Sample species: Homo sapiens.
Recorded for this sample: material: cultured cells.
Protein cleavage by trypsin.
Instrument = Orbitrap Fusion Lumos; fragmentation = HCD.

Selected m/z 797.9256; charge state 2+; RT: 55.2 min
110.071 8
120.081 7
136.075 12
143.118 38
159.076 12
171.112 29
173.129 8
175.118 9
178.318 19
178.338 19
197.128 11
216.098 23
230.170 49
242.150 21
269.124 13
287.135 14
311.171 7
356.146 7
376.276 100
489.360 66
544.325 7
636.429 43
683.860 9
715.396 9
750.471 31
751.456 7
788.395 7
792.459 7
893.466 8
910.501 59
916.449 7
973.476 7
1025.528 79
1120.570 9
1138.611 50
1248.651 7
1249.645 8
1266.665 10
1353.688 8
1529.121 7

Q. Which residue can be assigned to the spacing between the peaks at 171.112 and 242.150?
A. The interval measures 71.038 and matches alanine (A), residue mass 71.037.

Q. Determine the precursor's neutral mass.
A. 1593.837 Da [(m/z − 1.00728) × 2].

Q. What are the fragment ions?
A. 120.081 = imm. F, 143.118 = a2, 159.076 = internal AS, 171.112 = b2, 216.098 = internal SQ, 230.170 = cleaved tag, 242.150 = b3, 269.124 = internal ASQ-H2O, 287.135 = internal ASQ, 311.171 = b4-H2O, 376.276 = y1, 489.360 = y2, 636.429 = y3, 750.471 = y4, 893.466 = y5-NH3, 910.501 = y5, 1025.528 = y6, 1138.611 = y7, 1248.651 = y8-H2O, 1249.645 = y8-NH3, 1266.665 = y8

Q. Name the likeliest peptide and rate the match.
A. AVASQLDC(cam)NFLK(tmt)
Match confidence: firm, 99%
Next best: none close

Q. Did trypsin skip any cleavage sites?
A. No missed cleavages.